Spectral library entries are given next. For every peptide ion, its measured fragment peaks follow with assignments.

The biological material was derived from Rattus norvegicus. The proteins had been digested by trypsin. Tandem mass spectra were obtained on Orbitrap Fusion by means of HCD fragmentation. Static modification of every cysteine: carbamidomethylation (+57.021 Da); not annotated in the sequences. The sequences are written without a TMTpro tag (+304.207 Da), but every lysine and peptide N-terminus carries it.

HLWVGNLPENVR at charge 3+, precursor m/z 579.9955
(120.0811) 30
(125.0712) 7
(136.0760) 7
(141.1024) 11
(158.0926) 5 y1-NH3
(159.0918) 89 imm(W)
(165.1028) 5
(169.0973) 24
(171.0766) 81
(175.1192) 25 y1
(187.0869) 5
(195.0768) 6
(207.6430) 12
(212.1032) 10
(212.5532) 30
(221.6406) 9 b1 2+
(227.1028) 5
(230.1705) 14
(233.1807) 7
(235.0832) 5
(239.1546) 6
(248.1941) 11
(251.1508) 6
(252.1092) 17
(258.1603) 6
(278.1828) 6 b2 2+
(305.2146) 26 intact tag
(316.1659) 14
(322.2411) 7
(323.2251) 12
(336.2060) 6
(341.1458) 12 internal PEN
(352.6670) 5
(357.2246) 11
(362.2364) 7
(371.2223) 21 b3 2+
(376.2880) 9
(385.1876) 6
(388.2303) 13 y3
(388.2881) 6
(404.2832) 23
(412.2194) 6
(414.2786) 24 a1
(442.2736) 100 b1
(448.7800) 14
(451.3201) 19
(476.1971) 6
(505.8019) 24
(506.3036) 37
(517.2730) 6 y4
(527.3631) 9 a2
(533.3259) 42
(554.3286) 5
(554.8300) 6
(555.3579) 56 b2
(597.2992) 8 y5-NH3
(614.3262) 39 y5
(646.4102) 60
(671.4058) 9
(689.4160) 12
(727.4111) 5 y6
(759.4943) 51
(898.4753) 23 y8
(997.5433) 9 y9
Match confidence: 0.99

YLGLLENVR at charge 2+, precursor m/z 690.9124
(120.0809) 14
(136.0756) 12 imm(Y)
(158.0925) 12 y1-NH3
(169.0972) 6
(175.1188) 44 y1
(186.1235) 9
(215.1390) 4 internal LE-CO
(230.1701) 18
(243.1341) 5 internal LE
(248.1937) 4
(257.1606) 5 y2-NH3
(274.1871) 8 y2
(275.0968) 4
(276.1046) 5
(276.2158) 4
(284.1970) 7 internal LGL
(305.2141) 20 intact tag
(312.1527) 4
(322.2406) 4
(323.2247) 7
(348.2560) 4
(354.1769) 6
(357.1764) 4 internal LEN
(371.2036) 18 y3-NH3
(376.2517) 6
(388.2297) 39 y3
(388.2879) 5
(392.2459) 5
(398.2139) 5
(437.2509) 4
(440.2821) 16 a1
(451.3191) 26
(468.2774) 33 b1
(490.2943) 5
(495.2667) 5
(510.2545) 5
(517.2728) 4 y4
(564.4034) 4
(573.3679) 8
(581.3610) 8 b2
(623.3405) 4
(626.3514) 4
(630.3566) 4 y5
(638.3826) 30 b3
(721.0170) 5
(723.4708) 10 a4
(743.4405) 5 y6
(751.4666) 43 b4
(800.4614) 14 y7
(864.5490) 11 b5
(913.5470) 15 y8
(993.5930) 8 b6
(1076.6069) 7
(1107.6317) 4 b7
(1151.6519) 7
(1205.6631) 8
(1206.6678) 17
(1219.6797) 4
(1220.6832) 12
(1222.6885) 44
(1223.6914) 46
(1224.6904) 100
(1251.6801) 4
(1252.6835) 6
Match confidence: 0.99

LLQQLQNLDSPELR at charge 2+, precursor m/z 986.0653
(120.0813) 4
(143.1182) 3
(155.0816) 3
(156.1133) 4
(157.1085) 3 y1-H2O
(158.0924) 9 y1-NH3
(175.1191) 22 y1
(183.1497) 3
(185.0923) 5 internal SP
(199.1079) 4 internal PE-CO
(227.1029) 7 internal PE
(230.1705) 8
(233.1808) 4
(242.1504) 4 internal LQ
(256.2020) 3
(271.1766) 4 y2-NH3
(284.1967) 5
(288.2031) 35 y2
(301.5535) 3
(304.2308) 3
(305.2147) 21 intact tag
(314.1349) 6 internal SPE
(339.1673) 3
(339.2020) 3
(340.1869) 5 internal PEL
(390.3037) 27 a1
(418.2986) 43 b1
(451.3195) 7
(479.2621) 3
(497.2721) 5 y4-NH3
(503.3879) 5 a2
(514.2980) 10 y4
(531.3828) 20 b2
(548.4087) 3
(550.3168) 3
(571.3204) 9
(583.3196) 6 y5-H2O
(584.3040) 6 y5-NH3
(601.3308) 100 y5
(659.4426) 10 b3
(663.3994) 4
(716.3574) 4 y6
(721.0797) 3
(721.1141) 3
(759.5053) 3 a4
(776.4846) 8
(787.5000) 14 b4
(829.4405) 3 y7
(889.5711) 3
(900.5838) 5 b5
(943.4853) 6 y8
(1053.5317) 3 y9-H2O
(1071.5383) 3 y9
(1142.6814) 3 b7
(1184.6251) 4 y10
(1312.6836) 3 y11
(1423.7142) 4 y12-NH3
(1553.8253) 7 y13
(1792.9585) 3
(1798.9719) 5
(1809.9810) 4
(1810.9807) 11
(1814.9932) 10
(1976.0916) 3
Match confidence: 0.99